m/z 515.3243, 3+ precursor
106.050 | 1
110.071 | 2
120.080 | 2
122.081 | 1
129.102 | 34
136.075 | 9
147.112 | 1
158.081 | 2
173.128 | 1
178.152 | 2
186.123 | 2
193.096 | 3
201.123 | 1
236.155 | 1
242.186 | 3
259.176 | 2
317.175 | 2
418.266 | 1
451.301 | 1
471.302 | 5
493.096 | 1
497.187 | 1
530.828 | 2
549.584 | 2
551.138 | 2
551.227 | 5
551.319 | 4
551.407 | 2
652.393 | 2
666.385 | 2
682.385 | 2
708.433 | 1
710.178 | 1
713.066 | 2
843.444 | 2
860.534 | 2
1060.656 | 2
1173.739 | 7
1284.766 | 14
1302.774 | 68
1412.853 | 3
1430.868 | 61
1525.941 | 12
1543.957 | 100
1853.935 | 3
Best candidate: IKEISLWKKTGLK
Posterior probability: 0.99
Chemical formula: C73H126N18O18; Theoretical neutral mass: 1542.9497 Da; Precursor mass error: +0.9 ppm; Species: Bos taurus
Labelled peaks:
y1+	147.112
y4+	418.266
y7+	860.534
y9+	1060.656
y9++	530.828
y10+	1173.739
y11+	1302.774
y12+	1430.868
b2+	242.186
b11+	1284.766
y1-H2O+	129.102
y4-NH3++	201.123
y12-H2O+	1412.853
precursor+	1543.957

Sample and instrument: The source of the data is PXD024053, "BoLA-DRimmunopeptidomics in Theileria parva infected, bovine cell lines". The specimen is from Bos taurus. No digest: the peptides were measured without adding a protease.